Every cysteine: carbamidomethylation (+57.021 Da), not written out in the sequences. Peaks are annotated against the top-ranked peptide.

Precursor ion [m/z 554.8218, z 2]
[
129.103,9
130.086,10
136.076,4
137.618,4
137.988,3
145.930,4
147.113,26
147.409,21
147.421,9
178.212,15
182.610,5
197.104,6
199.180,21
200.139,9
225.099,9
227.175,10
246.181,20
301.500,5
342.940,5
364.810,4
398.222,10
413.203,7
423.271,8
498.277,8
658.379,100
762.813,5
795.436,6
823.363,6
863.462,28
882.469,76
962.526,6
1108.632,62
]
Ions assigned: 147.113 y1, 246.181 y2, 658.379 y6, 795.436 y7, 398.222 y7²⁺, 882.469 y8, 498.277 y9²⁺, 227.175 b2, 863.462 b8, 962.526 b9, 129.103 y1-H2O, 130.086 y1-NH3, 199.180 a2, 1108.632 precursor, 197.104 internal-SH-CO, 225.099 internal-SH, 413.203 internal-PSVE
Top candidate: LLSHPSVEVK - 99%
PTMs: none; Formula: C50H85N13O15; From protein: Uncharacterized protein LOC113503217 isoform X2 (LOC113503217, A0A7E5WJN7); Organism: Trichoplusia ni; Observed mass: 1107.629 Da

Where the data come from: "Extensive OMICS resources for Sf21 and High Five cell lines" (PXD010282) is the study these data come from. The study covers Spodoptera frugiperda and Trichoplusia ni. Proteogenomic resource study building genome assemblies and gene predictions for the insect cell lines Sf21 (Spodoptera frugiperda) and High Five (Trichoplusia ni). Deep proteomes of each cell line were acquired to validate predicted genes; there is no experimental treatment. Conditions of this sample: strain: High Five; material: cells; extract: tryptic peptides, high pH reversed-phase prefractionated; method: MaxQuant Andromeda peak list, HCD FTMS. Digestion protease: trypsin. Fragments with a clear isotope pattern were recalculated as singly charged ions.